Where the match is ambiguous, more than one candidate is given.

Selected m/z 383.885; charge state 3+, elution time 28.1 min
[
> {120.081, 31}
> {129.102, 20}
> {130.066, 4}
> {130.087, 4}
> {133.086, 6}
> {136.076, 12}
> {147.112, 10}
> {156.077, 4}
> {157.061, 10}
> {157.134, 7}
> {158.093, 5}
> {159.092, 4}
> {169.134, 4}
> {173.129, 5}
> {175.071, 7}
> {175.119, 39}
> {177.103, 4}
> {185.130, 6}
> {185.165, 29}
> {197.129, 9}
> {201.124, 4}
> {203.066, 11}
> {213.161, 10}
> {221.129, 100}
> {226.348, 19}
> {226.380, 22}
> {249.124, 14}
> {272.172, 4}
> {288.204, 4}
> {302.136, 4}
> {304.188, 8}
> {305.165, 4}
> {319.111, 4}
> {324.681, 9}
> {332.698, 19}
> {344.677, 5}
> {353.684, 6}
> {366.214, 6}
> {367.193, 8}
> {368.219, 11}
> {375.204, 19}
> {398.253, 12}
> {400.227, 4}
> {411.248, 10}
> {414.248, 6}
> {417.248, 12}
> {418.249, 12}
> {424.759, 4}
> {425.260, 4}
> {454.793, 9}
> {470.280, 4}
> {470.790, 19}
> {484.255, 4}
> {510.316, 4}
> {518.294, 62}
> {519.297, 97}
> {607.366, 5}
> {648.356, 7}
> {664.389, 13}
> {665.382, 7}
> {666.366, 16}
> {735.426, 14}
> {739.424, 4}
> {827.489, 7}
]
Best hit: SDVLAGPVHVR (firm)
PTMs: none
Monoisotopic mass: 1148.6302 Da
Cleavages seen: 8 of 10
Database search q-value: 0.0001
From protein: Protein Shroom3 (SHROOM3, Q8TF72)
Protein's organism: Homo sapiens
Assignments:
* 158.09 = y1-NH3
* 175.07 = a2
* 175.12 = y1
* 203.07 = b2
* 302.14 = b3
* 304.19 = y5 2+
* 332.70 = y6 2+
* 368.22 = y7 2+
* 411.25 = y3
* 424.76 = y8 2+
* 425.26 = y8 2+ isotope
* 510.32 = y4
* 607.37 = y5
* 664.39 = y6
* 735.43 = y7

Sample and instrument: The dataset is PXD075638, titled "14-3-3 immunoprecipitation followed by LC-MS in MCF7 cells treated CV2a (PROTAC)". The sample under study is from Homo sapiens. The study tests whether a molecular glue-based PROTAC (CV2a), linking a 14-3-3/ERα stabilizer to a VHL ligand, stabilizes the 14-3-3/ERα complex in cells. MCF7 cells were treated with vehicle (DMSO) or 10 µM CV2a for 6 or 24 h, and endogenous 14-3-3 was immunoprecipitated and its interactors were profiled by label-free LC-MS/MS. Pan-14-3-3 antibody immunoprecipitation from 1 mg lysate on protein A/G magnetic beads, on-bead trypsin digestion, C18 desalting; nanoLC C18 50 cm, 68 min gradient, Orbitrap Exploris 480, DDA HCD positive mode. Sample conditions: strain: MCF7; material: cells; extract: pan-14-3-3 immunoprecipitation. The digesting enzyme was trypsin. Instrument and fragmentation method: Orbitrap Exploris 480, HCD.